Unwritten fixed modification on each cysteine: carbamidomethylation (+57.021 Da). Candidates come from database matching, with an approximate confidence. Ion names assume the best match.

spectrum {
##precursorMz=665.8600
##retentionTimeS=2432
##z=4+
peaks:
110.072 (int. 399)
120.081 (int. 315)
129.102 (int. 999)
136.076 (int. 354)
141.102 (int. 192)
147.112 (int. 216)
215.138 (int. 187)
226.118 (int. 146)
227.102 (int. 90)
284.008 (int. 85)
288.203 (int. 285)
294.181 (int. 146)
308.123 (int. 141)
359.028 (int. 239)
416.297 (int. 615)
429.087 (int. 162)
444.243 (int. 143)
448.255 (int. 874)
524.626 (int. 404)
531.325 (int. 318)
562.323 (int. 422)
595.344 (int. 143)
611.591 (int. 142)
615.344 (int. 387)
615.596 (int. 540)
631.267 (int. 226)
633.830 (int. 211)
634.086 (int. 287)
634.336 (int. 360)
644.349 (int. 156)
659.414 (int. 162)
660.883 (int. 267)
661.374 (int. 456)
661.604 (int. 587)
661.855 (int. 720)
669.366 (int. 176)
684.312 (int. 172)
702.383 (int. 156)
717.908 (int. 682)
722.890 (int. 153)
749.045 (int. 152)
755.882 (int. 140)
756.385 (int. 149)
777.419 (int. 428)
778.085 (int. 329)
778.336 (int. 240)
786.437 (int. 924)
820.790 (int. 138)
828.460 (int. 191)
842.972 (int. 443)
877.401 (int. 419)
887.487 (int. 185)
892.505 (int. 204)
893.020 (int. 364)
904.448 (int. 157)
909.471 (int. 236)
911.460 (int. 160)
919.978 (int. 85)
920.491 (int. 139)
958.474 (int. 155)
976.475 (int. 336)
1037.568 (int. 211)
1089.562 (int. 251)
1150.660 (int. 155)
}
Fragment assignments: 129.102: y1-H2O, 786.437: y13(2+), 661.855: precursor-NH3(4+) isotope, 717.908: y12(2+), 416.297: y3, 661.604: precursor-NH3(4+), 615.596: y21(4+) isotope, 842.972: y14(2+), 777.419: y20(3+), 562.323: y14(3+), 877.401: b8, 524.626: y13(3+), 110.072: H immonium, 615.344: y21(4+), 136.076: Y immonium, 976.475: b9, 531.325: y4, 120.081: F immonium, 660.883: y11(2+), 1089.562: b10, 778.336: b7, 631.267: b6, 147.112: y1, 1037.568: y8, 892.505: y15(2+), 215.138: internal-IT, 659.414: y5, 911.460: b17-NH3(2+), 958.474: b9-H2O, 1150.660: y9, 749.045: b20(3+), 756.385: b14(2+) isotope, 595.344: y15(3+), 755.882: b14(2+), 919.978: b17(2+)
ID: SDKGNEFVVIHNGIITNYKDLRK (99%)
Modifications: none; Elemental formula: C118H190N34O36; Backbone bonds with an ion: 16 of 22; Protein match: Glutamine--fructose-6-phosphate aminotransferase [isomerizing] 2 (GFPT2, O94808); Position in protein: 109-131; Taxon: Homo sapiens; Measured neutral mass: 2659.411 Da; Order not fixed by the main ion series: S1-D2, G4-E6, G13-I14, T16-N17, L21-R22

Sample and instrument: Sample: Homo sapiens. Protein cleavage by trypsin. MS2 fragmentation method: HCD.